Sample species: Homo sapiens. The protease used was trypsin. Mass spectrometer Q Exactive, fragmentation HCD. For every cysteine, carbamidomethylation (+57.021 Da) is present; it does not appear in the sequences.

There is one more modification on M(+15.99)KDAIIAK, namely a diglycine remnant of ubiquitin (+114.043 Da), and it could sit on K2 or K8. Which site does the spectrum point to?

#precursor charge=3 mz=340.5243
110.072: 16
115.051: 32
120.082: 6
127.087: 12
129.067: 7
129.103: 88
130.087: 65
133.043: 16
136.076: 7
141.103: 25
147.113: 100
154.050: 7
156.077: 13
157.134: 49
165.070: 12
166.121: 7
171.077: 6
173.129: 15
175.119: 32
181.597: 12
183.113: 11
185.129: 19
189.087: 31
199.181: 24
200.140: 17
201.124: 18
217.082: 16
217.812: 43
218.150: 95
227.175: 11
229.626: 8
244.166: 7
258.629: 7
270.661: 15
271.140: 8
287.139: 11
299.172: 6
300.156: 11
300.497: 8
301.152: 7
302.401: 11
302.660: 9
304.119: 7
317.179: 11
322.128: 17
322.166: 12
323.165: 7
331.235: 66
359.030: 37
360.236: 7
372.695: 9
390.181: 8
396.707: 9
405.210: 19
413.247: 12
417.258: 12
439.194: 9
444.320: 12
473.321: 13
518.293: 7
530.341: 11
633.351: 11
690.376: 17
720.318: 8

Checked against y1 at 147.113, y2 at 218.150 and y3 at 331.235: K2 fits, no fit for K8. M(+15.99)K(+114.04)DAIIAK, modified at K2.

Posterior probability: 99%
Explained peaks: 129.10 (y1-H2O), 130.09 (y1-NH3), 147.11 (y1), 166.12 (y3^2), 200.14 (y2-H2O), 201.12 (y2-NH3), 218.15 (y2), 300.16 (DAI internal), 331.24 (y3), 390.18 (b2), 444.32 (y4)